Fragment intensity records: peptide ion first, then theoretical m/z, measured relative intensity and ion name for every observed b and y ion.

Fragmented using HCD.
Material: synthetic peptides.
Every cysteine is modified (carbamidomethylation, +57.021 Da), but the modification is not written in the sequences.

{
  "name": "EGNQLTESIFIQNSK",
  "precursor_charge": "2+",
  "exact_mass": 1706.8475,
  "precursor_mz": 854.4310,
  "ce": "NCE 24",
  "mzs": [301.114, 348.188, 429.173, 476.246, 542.257, 589.330, 643.305, 736.399, 849.483, 936.515, 1065.557, 1166.605, 1279.689],
  "intensities": [160, 190, 160, 380, 210, 220, 100, 519, 270, 480, 500, 999, 470],
  "assignment": ["b3", "y3", "b4", "y4", "b5", "y5", "b6", "y6", "y7", "y8", "y9", "y10", "y11"]
}

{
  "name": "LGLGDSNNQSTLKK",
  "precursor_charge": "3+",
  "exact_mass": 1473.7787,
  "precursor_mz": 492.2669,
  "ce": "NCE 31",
  "mzs": [147.113, 171.113, 275.208, 284.197, 341.218, 409.740, 456.245, 489.340, 510.278, 543.277, 567.791, 596.302, 652.844, 657.320, 681.355, 818.473, 932.516, 1019.548, 1191.596],
  "intensities": [659, 999, 90, 190, 90, 60, 519, 50, 100, 160, 230, 330, 400, 250, 549, 360, 170, 210, 160],
  "assignment": ["y1", "b2", "y2", "b3", "b4", "y7(2+)", "b5", "y4", "y9(2+)", "b6", "y10(2+)", "y11(2+)", "y12(2+)", "b7", "y13(2+)", "y7", "y8", "y9", "y11"]
}

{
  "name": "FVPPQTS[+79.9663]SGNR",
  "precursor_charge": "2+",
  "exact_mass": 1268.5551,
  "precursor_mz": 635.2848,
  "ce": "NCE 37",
  "mzs": [175.119, 247.144, 289.162, 346.183, 433.215, 463.690, 512.216, 600.214, 701.261, 1023.426],
  "intensities": [330, 140, 40, 100, 340, 559, 999, 60, 60, 80],
  "assignment": ["y1", "b2", "y2", "y3", "y4", "y8(2+)", "y9(2+)", "y5", "y6", "y9"]
}

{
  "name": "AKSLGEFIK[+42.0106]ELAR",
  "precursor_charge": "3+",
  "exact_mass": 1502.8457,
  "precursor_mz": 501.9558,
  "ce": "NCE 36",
  "mzs": [175.119, 200.139, 246.156, 287.171, 329.698, 359.240, 386.240, 400.255, 457.277, 488.283, 586.320, 658.388, 733.388, 771.472, 846.472, 918.541, 1104.605],
  "intensities": [190, 60, 150, 20, 80, 280, 40, 20, 20, 659, 130, 999, 160, 200, 60, 50, 40],
  "assignment": ["y1", "b2", "y2", "b3", "y5(2+)", "y3", "y6(2+)", "b4", "b5", "y4", "b6", "y5", "b7", "y6", "b8", "y7", "y9"]
}

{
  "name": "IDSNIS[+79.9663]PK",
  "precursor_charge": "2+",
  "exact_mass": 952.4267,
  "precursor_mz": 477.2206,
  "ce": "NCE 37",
  "mzs": [147.113, 229.118, 244.166, 411.164, 840.350],
  "intensities": [260, 360, 999, 130, 240],
  "assignment": ["y1", "b2", "y2", "y3", "y7"]
}

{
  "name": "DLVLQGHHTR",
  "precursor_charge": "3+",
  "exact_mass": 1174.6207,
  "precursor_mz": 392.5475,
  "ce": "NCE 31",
  "mzs": [175.119, 207.116, 229.118, 275.646, 276.167, 304.157, 328.187, 368.186, 413.226, 424.728, 474.262, 550.284, 607.306, 735.365, 848.449],
  "intensities": [180, 30, 500, 170, 250, 140, 50, 190, 470, 579, 260, 210, 999, 579, 80],
  "assignment": ["y1", "y3(2+)", "b2", "y4(2+)", "y2", "y5(2+)", "b3", "y6(2+)", "y3", "y7(2+)", "y8(2+)", "y4", "y5", "y6", "y7"]
}

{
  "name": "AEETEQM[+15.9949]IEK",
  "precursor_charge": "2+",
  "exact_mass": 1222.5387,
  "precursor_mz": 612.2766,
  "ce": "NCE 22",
  "mzs": [147.113, 201.087, 276.155, 330.130, 389.239, 397.192, 431.177, 447.715, 512.237, 536.275, 560.220, 576.758, 664.333, 688.278, 793.376, 835.314, 894.424, 948.398, 1023.466, 1077.440],
  "intensities": [250, 999, 200, 340, 100, 20, 130, 30, 460, 150, 100, 130, 330, 50, 320, 60, 639, 90, 799, 140],
  "assignment": ["y1", "b2", "y2", "b3", "y3", "y6(2+)", "b4", "y7(2+)", "y8(2+)", "y4", "b5", "y9(2+)", "y5", "b6", "y6", "b7", "y7", "b8", "y8", "b9"]
}

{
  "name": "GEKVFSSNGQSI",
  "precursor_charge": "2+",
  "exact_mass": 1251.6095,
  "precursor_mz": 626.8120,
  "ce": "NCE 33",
  "mzs": [132.102, 187.071, 219.134, 315.166, 347.193, 414.235, 453.719, 561.303, 648.335, 692.321, 735.367, 849.410, 906.432, 1034.490, 1066.553],
  "intensities": [500, 130, 999, 200, 70, 759, 60, 450, 190, 60, 140, 150, 130, 160, 50],
  "assignment": ["y1", "b2", "y2", "b3", "y3", "b4", "b9(2+)", "b5", "b6", "y7", "b7", "b8", "b9", "b10", "y10"]
}

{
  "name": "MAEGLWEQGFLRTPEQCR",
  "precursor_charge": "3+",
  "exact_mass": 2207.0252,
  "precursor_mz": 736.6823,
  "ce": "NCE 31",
  "mzs": [175.119, 203.085, 332.127, 389.149, 463.208, 502.233, 530.272, 603.806, 632.317, 689.304, 696.346, 760.867, 790.351, 853.907, 910.449, 938.960, 1003.481, 1039.000],
  "intensities": [120, 260, 60, 80, 50, 20, 30, 20, 150, 80, 320, 430, 50, 999, 200, 569, 549, 270],
  "assignment": ["y1", "b2", "b3", "b4", "y3", "b5", "y8(2+)", "y9(2+)", "y10(2+)", "y5", "y11(2+)", "y12(2+)", "y6", "y13(2+)", "y14(2+)", "y15(2+)", "y16(2+)", "y17(2+)"]
}